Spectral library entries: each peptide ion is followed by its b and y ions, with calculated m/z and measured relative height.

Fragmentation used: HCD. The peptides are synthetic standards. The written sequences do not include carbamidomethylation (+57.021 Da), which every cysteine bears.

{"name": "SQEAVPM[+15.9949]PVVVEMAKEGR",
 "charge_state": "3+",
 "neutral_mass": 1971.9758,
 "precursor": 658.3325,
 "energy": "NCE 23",
 "masses": [175.119,216.098,345.140,416.178,515.246,607.832,729.876,779.410,814.929,871.429,879.450,1214.656],
 "heights": [0.017,0.171,0.090,0.135,0.147,0.033,1.000,0.173,0.118,0.015,0.226,0.036],
 "ann": ["y1","b2","b3","b4","b5","y11^2","y13^2","y14^2","y15^2","b16^2","y16^2","y11"]}

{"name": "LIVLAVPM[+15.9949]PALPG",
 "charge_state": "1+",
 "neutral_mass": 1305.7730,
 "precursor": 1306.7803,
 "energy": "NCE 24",
 "masses": [173.092,227.175,286.176,326.244,439.328,454.266,510.365,601.301,609.433,698.354,706.486,797.423,853.522,868.460,950.574,981.544,1021.611,1080.612,1134.696,1231.748],
 "heights": [0.002,0.002,0.001,0.010,0.010,0.063,0.131,0.002,0.249,1.000,0.015,0.046,0.071,0.022,0.004,0.010,0.040,0.006,0.244,0.003],
 "ann": ["y2","b2","y3","b3","b4","y5","b5","y6","b6","y7","b7","y8","b8","y9","b9","y10","b10","y11","b11","b12"]}

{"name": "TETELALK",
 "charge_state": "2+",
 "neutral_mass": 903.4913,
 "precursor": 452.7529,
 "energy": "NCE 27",
 "masses": [147.113,231.098,260.197,331.234,332.145,337.708,402.229,444.318,461.188,573.361,574.272,645.309,674.408,758.393,803.451],
 "heights": [0.086,0.490,0.084,0.094,0.023,0.012,0.002,0.103,0.008,0.101,0.004,0.008,1.000,0.002,0.106],
 "ann": ["y1","b2","y2","y3","b3","y6^2","y7^2","y4","b4","y5","b5","b6","y6","b7","y7"]}

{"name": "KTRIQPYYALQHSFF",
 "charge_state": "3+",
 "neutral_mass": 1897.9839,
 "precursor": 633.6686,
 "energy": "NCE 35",
 "masses": [166.086,193.629,230.150,250.171,313.155,314.200,362.727,386.251,389.698,400.187,444.259,525.790,537.246,561.309,617.851,627.394,636.806,665.304,681.880,750.410,778.388,793.926,849.425,867.460,885.952,887.510,1012.489,1050.573,1121.610,1175.552,1234.694,1272.605],
 "heights": [0.716,0.011,0.019,0.097,0.245,0.312,1.000,0.149,0.026,0.031,0.833,0.297,0.651,0.336,0.152,0.899,0.012,0.106,0.155,0.059,0.130,0.060,0.234,0.014,0.020,0.230,0.163,0.053,0.075,0.014,0.067,0.016],
 "ann": ["y1","b3^2","b2","b4^2","y2","b5^2","b6^2","b3","y6^2","y3","b7^2","b8^2","y4","b9^2","b10^2","b5","y10^2","y5","b11^2","b12^2","y6","b13^2","y7","b14^2","y14^2","b7","y8","b8","b9","y9","b10","y10"]}

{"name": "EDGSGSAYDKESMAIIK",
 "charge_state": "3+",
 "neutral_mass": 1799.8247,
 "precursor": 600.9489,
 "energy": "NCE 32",
 "masses": [147.113,245.077,260.197,302.098,373.281,444.318,460.268,517.781,575.359,599.313,634.831,662.391,678.347,706.858,750.374,778.885,791.433,836.398,919.528,1034.555,1197.618],
 "heights": [0.388,0.059,0.428,0.029,0.051,0.129,0.127,0.112,0.055,0.297,0.311,0.288,0.391,1.000,0.207,0.480,0.182,0.157,0.104,0.227,0.048],
 "ann": ["y1","b2","y2","b3","y3","y4","y8^2","y9^2","y5","y10^2","y11^2","y6","y12^2","y13^2","y14^2","y15^2","y7","y16^2","y8","y9","y10"]}

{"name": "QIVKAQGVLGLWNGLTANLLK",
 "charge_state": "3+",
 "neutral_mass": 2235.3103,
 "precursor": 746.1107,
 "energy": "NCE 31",
 "masses": [147.113,187.144,242.150,260.197,341.218,469.295,487.324,497.806,540.350,558.361,659.409,668.409,772.493,824.499,829.514,943.557,994.604,1107.688,1129.636,1299.742,1412.826],
 "heights": [0.447,0.092,0.253,0.241,0.182,0.092,0.168,0.138,0.099,0.271,0.653,0.097,0.275,0.221,0.899,1.000,0.246,0.269,0.571,0.173,0.093],
 "ann": ["y1","y3^2","b2","y2","b3","b9^2","y4","b10^2","b5","y5","y6","b6","y7","b8","y8","y9","b10","b11","y10","y12","y13"]}

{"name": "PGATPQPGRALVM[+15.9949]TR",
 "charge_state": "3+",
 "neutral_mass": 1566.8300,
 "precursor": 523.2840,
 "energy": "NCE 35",
 "masses": [155.081,175.119,212.105,226.119,327.166,467.249,508.787,552.278,572.816,621.343,671.867,707.385,735.896],
 "heights": [0.471,0.309,0.057,0.486,0.147,0.026,0.114,0.026,0.027,0.789,0.163,0.303,1.000],
 "ann": ["b2","y1","y3^2","b3","b4","b10^2","y9^2","b6","y10^2","y11^2","y12^2","y13^2","y14^2"]}

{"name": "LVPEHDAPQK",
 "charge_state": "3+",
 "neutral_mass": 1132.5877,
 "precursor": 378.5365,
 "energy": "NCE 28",
 "masses": [147.113,213.160,348.177,372.224,412.698,443.261,461.225,510.759,558.288,695.347,824.390],
 "heights": [0.130,0.211,0.354,0.158,0.058,0.135,1.000,0.067,0.119,0.270,0.109],
 "ann": ["y1","b2","y6^2","y3","y7^2","y4","y8^2","y9^2","y5","y6","y7"]}

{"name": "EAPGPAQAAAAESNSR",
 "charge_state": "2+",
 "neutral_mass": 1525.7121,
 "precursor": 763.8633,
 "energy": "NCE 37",
 "masses": [175.119,201.087,262.151,376.194,463.226,502.741,586.786,592.269,615.297,663.306,663.823,734.343,805.380,876.417,1004.476,1075.513,1172.565,1229.587,1326.640],
 "heights": [0.076,0.055,0.292,0.027,0.268,0.018,0.127,0.132,0.034,0.287,0.511,0.473,0.744,1.000,0.481,0.248,0.226,0.307,0.110],
 "ann": ["y1","b2","y2","y3","y4","y10^2","y12^2","y5","y13^2","y6","y14^2","y7","y8","y9","y10","y11","y12","y13","y14"]}

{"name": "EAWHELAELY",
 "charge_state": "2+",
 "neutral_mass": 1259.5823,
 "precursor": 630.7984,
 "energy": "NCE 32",
 "masses": [182.081,201.087,295.165,524.225,653.268,766.352,837.389,966.432,1079.516],
 "heights": [0.960,0.090,0.292,0.188,0.493,0.498,0.613,1.000,0.097],
 "ann": ["y1","b2","y2","b4","b5","b6","b7","b8","b9"]}

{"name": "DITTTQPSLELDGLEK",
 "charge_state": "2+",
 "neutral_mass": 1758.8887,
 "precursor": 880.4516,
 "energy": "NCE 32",
 "masses": [147.113,229.118,276.155,330.166,431.214,446.261,550.795,561.288,674.372,803.415,916.499,1003.531,1100.583,1228.642,1329.690],
 "heights": [0.080,0.450,0.075,0.290,0.038,0.378,0.047,0.186,0.177,0.130,0.055,0.067,1.000,0.028,0.044],
 "ann": ["y1","b2","y2","b3","b4","y4","y10^2","y5","y6","y7","y8","y9","y10","y11","y12"]}

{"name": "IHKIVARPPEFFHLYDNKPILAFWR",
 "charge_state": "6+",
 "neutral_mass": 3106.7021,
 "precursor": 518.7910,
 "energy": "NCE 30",
 "masses": [175.119,251.150,361.198,379.245,451.766,508.267,524.965,579.304,630.348,644.880,655.356,656.349,692.388,711.880,718.414,768.420,768.422,805.472,902.525],
 "heights": [0.200,0.461,0.377,0.136,0.205,0.556,0.252,1.000,0.210,0.122,0.208,0.124,0.705,0.162,0.270,0.131,0.131,0.182,0.417],
 "ann": ["y1","b2","y2","b3","y7^2","y3","b13^3","y4","y10^2","b11^2","b16^3","y15^3","y5","y11^2","b12^2","b19^3","y12^2","y6","y7"]}